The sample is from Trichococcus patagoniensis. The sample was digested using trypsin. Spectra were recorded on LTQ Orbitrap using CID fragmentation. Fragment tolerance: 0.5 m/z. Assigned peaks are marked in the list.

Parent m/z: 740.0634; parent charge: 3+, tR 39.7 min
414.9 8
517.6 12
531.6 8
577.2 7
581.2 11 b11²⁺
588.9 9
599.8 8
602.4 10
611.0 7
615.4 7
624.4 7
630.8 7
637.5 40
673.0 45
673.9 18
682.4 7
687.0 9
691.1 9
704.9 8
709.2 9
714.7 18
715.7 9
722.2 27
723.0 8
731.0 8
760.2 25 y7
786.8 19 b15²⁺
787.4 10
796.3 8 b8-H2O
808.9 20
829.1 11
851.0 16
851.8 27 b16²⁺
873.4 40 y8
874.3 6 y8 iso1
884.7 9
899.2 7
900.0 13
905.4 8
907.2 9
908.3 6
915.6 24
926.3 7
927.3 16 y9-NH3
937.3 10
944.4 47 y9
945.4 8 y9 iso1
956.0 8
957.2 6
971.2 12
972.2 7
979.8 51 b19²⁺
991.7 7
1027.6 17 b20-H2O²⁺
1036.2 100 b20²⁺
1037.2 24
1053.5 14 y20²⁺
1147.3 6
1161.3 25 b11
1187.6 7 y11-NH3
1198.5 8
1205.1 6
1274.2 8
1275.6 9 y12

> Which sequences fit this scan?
{"IAETDGKVEAFLALNEEGALK": 0.99}